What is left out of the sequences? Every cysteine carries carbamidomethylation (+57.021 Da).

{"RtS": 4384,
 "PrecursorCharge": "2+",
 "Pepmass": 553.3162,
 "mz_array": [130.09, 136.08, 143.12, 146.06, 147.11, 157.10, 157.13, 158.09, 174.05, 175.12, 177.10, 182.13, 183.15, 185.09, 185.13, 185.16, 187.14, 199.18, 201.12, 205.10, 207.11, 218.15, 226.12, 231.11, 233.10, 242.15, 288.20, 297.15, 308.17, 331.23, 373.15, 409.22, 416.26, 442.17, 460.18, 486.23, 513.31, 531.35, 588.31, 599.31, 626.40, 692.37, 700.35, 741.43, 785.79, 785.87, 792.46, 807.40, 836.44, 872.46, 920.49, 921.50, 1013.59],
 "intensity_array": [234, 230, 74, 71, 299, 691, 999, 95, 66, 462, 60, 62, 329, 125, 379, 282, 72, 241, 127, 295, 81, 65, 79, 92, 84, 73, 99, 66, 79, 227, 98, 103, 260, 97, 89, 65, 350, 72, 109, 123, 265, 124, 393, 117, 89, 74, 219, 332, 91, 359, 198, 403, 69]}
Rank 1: AIEFNSIIAK (high, 99%)
PTMs: none
Chemical formula: C51H84N12O15
Calculated mass: 1104.6179 Da
Share of listed intensity explained: 30%
Protein match: AP-1 complex subunit gamma (KK1_012465, A0A151TGJ8)
Protein positions: 567-576
Protein's organism: Cajanus cajan
Measured neutral mass: 1104.618 Da
Residues the ladder does not order: A1-I2, F4-N5, S6-I7
Assigned peaks:
ion	m/z
y1	147.11
y2	218.15
y3	331.23
y5	531.35
y7	792.46
y8	921.50
b2	185.13
y1-NH3	130.09
y2-NH3	201.12
a2	157.13

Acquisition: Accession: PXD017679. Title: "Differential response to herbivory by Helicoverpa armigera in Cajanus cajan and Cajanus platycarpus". Sample: Cajanus cajan. Sample details: material: leaf. The sample was digested using trypsin. Source instrument: Q Exactive HF.